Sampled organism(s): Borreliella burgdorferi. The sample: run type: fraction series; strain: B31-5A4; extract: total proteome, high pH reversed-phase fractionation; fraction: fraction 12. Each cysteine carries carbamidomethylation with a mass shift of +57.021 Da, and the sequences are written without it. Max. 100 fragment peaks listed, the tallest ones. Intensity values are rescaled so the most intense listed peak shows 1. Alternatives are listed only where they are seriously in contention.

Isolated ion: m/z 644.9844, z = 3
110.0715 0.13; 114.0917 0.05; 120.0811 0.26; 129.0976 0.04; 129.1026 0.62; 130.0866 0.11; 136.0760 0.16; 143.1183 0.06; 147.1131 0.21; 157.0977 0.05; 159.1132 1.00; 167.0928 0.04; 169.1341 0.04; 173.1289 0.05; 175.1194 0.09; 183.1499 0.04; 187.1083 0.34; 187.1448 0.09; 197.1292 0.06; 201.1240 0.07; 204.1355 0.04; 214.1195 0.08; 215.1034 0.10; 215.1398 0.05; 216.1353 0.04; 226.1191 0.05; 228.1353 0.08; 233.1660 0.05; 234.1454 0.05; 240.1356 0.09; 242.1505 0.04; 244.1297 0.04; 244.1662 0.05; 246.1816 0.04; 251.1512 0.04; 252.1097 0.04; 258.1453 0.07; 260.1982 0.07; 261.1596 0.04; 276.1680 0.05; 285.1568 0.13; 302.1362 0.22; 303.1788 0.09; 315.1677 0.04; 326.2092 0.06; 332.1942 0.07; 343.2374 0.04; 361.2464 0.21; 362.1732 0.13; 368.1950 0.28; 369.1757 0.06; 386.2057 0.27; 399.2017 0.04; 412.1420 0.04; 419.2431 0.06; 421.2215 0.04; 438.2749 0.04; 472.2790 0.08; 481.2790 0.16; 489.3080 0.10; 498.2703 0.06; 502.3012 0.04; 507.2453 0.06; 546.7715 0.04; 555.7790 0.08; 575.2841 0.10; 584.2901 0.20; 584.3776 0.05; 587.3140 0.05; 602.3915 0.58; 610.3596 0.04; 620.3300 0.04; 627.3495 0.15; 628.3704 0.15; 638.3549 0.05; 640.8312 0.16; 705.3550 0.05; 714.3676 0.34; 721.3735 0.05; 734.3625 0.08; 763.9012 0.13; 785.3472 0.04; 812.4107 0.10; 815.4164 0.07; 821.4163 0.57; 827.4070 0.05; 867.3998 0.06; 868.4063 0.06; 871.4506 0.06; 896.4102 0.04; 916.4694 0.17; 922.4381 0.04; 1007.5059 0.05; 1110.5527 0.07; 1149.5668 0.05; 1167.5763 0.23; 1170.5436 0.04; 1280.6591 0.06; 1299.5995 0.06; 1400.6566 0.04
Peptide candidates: unknown